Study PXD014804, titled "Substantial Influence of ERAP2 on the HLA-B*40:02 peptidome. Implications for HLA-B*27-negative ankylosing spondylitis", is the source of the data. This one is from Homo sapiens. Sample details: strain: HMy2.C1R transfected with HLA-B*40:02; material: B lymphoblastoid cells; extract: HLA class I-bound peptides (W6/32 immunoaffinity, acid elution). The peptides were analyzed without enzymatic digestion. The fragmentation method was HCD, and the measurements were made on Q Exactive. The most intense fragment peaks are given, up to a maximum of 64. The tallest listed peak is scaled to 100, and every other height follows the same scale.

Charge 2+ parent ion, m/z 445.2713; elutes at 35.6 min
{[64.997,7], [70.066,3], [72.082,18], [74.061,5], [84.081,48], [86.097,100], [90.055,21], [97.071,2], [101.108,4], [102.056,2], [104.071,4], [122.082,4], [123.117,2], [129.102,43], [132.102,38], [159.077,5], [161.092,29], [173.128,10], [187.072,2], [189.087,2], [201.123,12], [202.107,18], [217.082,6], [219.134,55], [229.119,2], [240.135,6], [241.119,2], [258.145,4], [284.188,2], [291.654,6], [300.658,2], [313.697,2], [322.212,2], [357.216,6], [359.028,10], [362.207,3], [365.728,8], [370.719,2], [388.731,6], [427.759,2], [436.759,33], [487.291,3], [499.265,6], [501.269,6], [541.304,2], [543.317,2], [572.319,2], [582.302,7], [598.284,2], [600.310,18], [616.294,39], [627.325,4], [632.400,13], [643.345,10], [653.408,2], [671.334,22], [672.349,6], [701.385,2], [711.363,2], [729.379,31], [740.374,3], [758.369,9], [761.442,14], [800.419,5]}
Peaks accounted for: 86.097 -> L/I immonium, 219.134 -> y2, 84.081 -> K-NH3 immonium, 132.102 -> y1, 436.759 -> prec-NH3++, 761.442 -> y7, 632.400 -> y6, 201.123 -> y2-H2O, 240.135 -> b2-H2O, 74.061 -> T immonium, 258.145 -> b2, 101.108 -> a1, 487.291 -> b4, 102.056 -> E immonium, 370.719 -> b7-H2O++, 541.304 -> b5-NH3, 241.119 -> b2-NH3
Call: KETKALSL, confident, 98%
Calculated mass: 888.5280 Da
Share of listed intensity explained: 46%
Cleavages seen: 5 of 7
Measured neutral mass: 888.528 Da
Stretches of unproven order: T3-K4, A5-L6